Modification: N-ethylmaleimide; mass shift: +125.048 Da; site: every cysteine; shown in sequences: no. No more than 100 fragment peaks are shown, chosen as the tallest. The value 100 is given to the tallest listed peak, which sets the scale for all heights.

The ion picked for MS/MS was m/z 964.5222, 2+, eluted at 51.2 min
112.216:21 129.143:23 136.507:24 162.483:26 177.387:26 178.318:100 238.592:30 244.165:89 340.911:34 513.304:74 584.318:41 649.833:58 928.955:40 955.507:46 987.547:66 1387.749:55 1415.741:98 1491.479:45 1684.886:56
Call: RPAPGSPPLNPTMVPTAPK
Estimated probability: 0.60
Competing matches: other (prob. 0.40)
Matched peaks:
244.165,y2
513.304,y5
584.318,b12-H2O++
649.833,b13-H2O++
955.507,p-H2O++
987.547,b10
1387.749,a14
1415.741,b14
1684.886,b17

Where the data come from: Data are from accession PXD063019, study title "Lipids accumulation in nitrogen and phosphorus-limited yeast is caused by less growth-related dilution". Species listed for the study: Yarrowia lipolytica and Rhodotorula toruloides. Conditions of this sample: strain: IFO0880; material: cells; method: label-free data-dependent acquisition, Orbitrap Fusion Lumos. enzyme=trypsin. Dissociation method: HCD.